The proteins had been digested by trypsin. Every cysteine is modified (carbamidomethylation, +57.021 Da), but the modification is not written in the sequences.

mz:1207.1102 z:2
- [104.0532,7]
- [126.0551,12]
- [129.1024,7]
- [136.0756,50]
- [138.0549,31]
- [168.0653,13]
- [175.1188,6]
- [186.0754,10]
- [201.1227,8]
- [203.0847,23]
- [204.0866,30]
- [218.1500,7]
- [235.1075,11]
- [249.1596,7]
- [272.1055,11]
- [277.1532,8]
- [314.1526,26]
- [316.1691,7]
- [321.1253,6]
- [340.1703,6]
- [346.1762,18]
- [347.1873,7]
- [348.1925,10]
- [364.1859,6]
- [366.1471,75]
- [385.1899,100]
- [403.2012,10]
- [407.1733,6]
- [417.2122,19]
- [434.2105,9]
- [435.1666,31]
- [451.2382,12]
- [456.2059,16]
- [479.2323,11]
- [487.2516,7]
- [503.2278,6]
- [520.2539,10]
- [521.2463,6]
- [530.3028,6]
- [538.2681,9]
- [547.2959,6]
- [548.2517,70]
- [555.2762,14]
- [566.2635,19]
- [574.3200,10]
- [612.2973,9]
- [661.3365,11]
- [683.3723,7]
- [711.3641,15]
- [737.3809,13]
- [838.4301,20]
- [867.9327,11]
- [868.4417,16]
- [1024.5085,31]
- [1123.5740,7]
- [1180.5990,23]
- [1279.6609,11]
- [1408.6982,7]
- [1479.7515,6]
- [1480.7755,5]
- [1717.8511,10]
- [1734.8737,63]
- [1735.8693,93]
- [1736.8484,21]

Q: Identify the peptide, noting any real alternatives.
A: MAYLSIPGTAEVGVWTYNLEAK
Confidence: 99%
Runners-up: none in contention

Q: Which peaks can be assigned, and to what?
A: 218.1500 [y2], 347.1873 [y3], 574.3200 [y5], 737.3809 [y6], 838.4301 [y7], 1024.5085 [y8], 1123.5740 [y9], 1180.5990 [y10], 1279.6609 [y11], 1408.6982 [y12], 1479.7515 [y13], 1734.8737 [y16], 867.9327 [y16²⁺], 203.0847 [b2], 366.1471 [b3], 479.2323 [b4], 566.2635 [b5], 129.1024 [y1-H2O], 201.1227 [y2-NH3], 1717.8511 [y16-NH3], 548.2517 [b5-H2O], 661.3365 [b6-H2O], 451.2382 [a4], 538.2681 [a5], 235.1075 [internal-AY], 249.1596 [internal-YL-CO], 277.1532 [internal-YL], 346.1762 [internal-YLS-H2O], 348.1925 [internal-AYL], 364.1859 [internal-YLS], 456.2059 [internal-PGTAE], 555.2762 [internal-PGTAEV], 104.0532 [imm. M], 136.0756 [imm. Y], 868.4417 [y16²⁺ 13C], 1735.8693 [y16 13C]

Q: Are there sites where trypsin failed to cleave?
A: Zero.